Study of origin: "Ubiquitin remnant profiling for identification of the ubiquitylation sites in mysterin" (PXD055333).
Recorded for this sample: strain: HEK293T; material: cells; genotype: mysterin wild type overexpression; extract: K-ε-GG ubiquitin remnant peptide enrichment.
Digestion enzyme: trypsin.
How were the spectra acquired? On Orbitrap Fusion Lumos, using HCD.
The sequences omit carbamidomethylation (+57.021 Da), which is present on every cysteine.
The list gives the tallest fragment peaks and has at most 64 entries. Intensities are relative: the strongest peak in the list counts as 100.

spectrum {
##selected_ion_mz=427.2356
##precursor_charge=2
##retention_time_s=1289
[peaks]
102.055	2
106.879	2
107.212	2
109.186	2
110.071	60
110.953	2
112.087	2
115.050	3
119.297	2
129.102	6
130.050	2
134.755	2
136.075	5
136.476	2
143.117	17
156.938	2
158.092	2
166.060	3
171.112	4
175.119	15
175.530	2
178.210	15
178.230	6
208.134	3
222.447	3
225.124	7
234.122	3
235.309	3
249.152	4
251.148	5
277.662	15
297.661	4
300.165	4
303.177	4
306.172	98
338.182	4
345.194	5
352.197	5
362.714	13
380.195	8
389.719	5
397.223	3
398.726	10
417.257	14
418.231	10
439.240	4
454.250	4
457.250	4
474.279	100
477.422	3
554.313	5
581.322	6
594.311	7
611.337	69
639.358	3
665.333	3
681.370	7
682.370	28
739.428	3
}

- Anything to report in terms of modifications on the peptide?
  Yes, list a diglycine remnant of ubiquitin on K1.

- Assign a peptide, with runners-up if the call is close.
  1. K[+114.0429]GPGAGPR, 95%

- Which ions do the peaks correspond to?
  [(175.119, "y1"), (457.250, "y5"), (554.313, "y6"), (277.662, "y6²⁺"), (611.337, "y7"), (306.172, "y7²⁺"), (300.165, "b2"), (397.223, "b3"), (454.250, "b4"), (158.092, "y1-NH3"), (594.311, "y7-NH3"), (297.661, "y7-NH3²⁺"), (380.195, "b3-NH3"), (418.231, "parent-H2O²⁺"), (112.087, "imm(R-NH3)")]